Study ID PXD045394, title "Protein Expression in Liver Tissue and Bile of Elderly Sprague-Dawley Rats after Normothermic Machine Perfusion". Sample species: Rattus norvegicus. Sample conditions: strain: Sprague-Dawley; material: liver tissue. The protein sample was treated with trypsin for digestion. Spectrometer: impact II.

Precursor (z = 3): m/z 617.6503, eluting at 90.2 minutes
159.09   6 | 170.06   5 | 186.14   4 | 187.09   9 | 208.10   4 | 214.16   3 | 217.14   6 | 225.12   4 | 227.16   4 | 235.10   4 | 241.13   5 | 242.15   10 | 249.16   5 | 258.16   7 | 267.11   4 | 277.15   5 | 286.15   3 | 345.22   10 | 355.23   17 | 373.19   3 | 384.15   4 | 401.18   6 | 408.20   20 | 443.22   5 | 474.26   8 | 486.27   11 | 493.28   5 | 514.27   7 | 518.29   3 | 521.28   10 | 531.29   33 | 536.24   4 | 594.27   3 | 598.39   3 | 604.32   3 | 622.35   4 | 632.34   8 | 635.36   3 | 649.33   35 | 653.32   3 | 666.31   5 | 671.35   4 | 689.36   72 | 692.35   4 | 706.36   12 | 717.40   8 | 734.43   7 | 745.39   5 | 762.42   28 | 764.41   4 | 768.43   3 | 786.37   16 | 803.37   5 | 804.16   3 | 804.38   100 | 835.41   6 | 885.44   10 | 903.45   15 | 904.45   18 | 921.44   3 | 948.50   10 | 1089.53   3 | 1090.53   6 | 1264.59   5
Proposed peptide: IQLMYIWVDGTGEGLR
Confidence: 99%
Precursor error: -5.7 ppm; Explained intensity: 73%; Observed mass: 1849.929 Da; Stretches of unproven order: I1-Q2, G14-R16
Marked peaks: {"345.22": "y3", "474.26": "y4", "531.29": "y5", "632.34": "y6", "689.36": "y7", "804.38": "y8", "903.45": "y9", "1089.53": "y10", "242.15": "b2", "355.23": "b3", "486.27": "b4", "649.33": "b5", "762.42": "b6", "948.50": "b7", "514.27": "y5-17", "671.35": "y7-18", "786.37": "y8-18", "885.44": "y9-18", "443.22": "y9-18^2", "225.12": "b2-17", "745.39": "b6-17", "214.16": "a2", "734.43": "a6", "258.16": "internal WV-28", "286.15": "internal WV", "401.18": "internal WVD", "408.20": "internal LMY", "521.28": "internal LMYI", "594.27": "internal MYIW", "159.09": "imm. W"}